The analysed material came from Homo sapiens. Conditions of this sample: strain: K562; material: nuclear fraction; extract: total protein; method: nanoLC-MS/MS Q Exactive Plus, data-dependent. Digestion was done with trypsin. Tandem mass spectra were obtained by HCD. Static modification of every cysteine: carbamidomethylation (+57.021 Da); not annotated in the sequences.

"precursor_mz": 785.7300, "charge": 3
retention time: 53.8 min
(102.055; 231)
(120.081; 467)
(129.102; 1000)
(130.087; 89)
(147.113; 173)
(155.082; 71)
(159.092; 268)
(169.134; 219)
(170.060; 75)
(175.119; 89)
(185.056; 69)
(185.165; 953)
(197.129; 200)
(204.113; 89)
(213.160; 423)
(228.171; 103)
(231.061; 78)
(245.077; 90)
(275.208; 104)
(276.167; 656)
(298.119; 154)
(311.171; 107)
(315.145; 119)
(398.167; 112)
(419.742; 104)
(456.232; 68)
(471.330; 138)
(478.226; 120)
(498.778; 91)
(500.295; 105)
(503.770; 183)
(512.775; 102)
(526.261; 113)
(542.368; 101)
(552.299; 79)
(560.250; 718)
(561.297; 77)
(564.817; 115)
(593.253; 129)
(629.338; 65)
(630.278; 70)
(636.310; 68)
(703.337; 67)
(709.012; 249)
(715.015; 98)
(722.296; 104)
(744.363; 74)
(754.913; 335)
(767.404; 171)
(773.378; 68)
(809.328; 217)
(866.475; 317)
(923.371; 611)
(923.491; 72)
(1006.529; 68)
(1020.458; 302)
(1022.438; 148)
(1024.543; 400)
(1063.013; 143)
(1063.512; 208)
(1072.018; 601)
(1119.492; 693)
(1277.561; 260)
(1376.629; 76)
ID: IVPGNEKQIVGTPVNSEDSDTR
Confidence in the match: 99%
Molecular formula: C98H163N29O38
Explained intensity: 57%
From protein: Deoxynucleotidyltransferase terminal-interacting protein 2 (DNTTIP2, Q5QJE6)
Residues: 221-242
Observed mass: 2354.168 Da
Explained peaks: 175.12 y1 +R | 276.17 y2 +T | 478.23 y4 +SD | 593.25 y5 +D | 722.30 y6 +E | 809.33 y7 +S | 923.37 y8 +N | 1022.44 y9 +V | 1119.49 y10 +P | 560.25 y10^2+ | 1277.56 y12 +GT | 1376.63 y13 +V | 1072.02 y20^2+ | 715.02 y20^3+ | 213.16 b2 +IV | 866.48 b8 | 630.28 y12-H2O^2+ | 1063.01 y20-H2O^2+ | 1063.51 y20-NH3^2+ | 185.17 a2 | 155.08 PG internal | 169.13 VP-CO internal | 197.13 VP internal | 245.08 ED internal | 311.17 PVN internal | 398.17 PGNE internal | 526.26 PGNEK internal | 102.06 imm(E)